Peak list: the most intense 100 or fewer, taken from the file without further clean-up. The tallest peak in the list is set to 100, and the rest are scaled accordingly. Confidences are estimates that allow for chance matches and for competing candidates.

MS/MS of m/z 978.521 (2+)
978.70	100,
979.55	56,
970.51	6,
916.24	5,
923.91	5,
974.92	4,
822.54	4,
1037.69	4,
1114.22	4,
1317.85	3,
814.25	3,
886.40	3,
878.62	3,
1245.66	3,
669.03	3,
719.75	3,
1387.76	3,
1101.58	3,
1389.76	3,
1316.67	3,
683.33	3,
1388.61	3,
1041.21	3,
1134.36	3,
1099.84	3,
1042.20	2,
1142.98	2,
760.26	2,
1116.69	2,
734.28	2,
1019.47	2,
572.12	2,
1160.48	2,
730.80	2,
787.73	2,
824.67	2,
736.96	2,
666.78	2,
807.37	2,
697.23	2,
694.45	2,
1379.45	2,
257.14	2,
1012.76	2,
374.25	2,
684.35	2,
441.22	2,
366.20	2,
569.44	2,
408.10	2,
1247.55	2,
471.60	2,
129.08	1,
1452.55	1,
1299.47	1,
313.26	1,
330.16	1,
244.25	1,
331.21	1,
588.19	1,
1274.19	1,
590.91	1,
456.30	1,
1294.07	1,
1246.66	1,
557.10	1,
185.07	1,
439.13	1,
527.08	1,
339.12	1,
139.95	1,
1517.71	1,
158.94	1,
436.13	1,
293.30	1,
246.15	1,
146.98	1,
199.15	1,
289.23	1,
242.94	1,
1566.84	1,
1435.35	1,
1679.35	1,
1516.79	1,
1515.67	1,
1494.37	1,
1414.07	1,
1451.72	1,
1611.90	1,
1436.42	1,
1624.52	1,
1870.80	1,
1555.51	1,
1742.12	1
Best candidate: LAQQQAALLMQQEERAK 0.99
Chemical formula: C82H142N26O27S
Calculated mass: 1955.0258 Da
Protein: Splicing factor 3B subunit 2 (Sf3b2, Q3UJB0)
Species: Mus musculus
Order not shown by the fragments: L1-A2, M10-Q11, Q12-E14, R15-A16
Peaks accounted for: 146.98: y1+, 374.25: y3+, 760.26: y6+, 1019.47: y8+, 1245.66: y10+, 1316.67: y11+, 1387.76: y12+, 1515.67: y13+, 822.54: y14++, 886.40: y15++, 185.07: b2+, 313.26: b3+, 441.22: b4+, 569.44: b5+, 129.08: y1-H2O+, 1246.66: y10+ isotope, 1388.61: y12+ isotope, 1516.79: y13+ isotope

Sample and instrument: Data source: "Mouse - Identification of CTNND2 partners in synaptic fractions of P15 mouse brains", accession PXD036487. The sample material stems from Mus musculus. Experimental condition: strain: Swiss; material: brain synaptic membrane fraction; time: postnatal day 15. Digested with trypsin. MS/MS on Orbitrap Fusion, fragmentation by HCD. Fragments were measured at unit resolution, so match them within 0.5 m/z.